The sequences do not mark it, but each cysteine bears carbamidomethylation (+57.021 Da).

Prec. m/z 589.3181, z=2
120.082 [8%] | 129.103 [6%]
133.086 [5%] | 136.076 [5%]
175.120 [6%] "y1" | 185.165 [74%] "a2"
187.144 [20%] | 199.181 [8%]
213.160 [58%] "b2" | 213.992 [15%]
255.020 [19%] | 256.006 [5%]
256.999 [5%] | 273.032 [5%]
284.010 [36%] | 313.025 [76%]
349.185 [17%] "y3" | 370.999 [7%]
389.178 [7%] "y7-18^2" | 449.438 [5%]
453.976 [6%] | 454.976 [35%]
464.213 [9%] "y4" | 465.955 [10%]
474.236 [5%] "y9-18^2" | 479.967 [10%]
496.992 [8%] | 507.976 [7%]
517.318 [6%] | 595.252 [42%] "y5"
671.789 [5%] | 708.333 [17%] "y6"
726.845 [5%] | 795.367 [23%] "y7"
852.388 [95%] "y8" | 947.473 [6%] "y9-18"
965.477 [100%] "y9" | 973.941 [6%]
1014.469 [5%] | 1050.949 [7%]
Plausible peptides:
1. VLLGSLMDSSR (0.99)
Molecular formula: C49H88N14O17S
Intensity explained: 58%
Bond coverage: 8 of 10
Organism: Homo sapiens
Neutral mass: 1176.622 Da
Residues whose order the peaks leave open: V1-L2

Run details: The sample was prepared from Homo sapiens. enzyme=trypsin. Fragmentation used: HCD.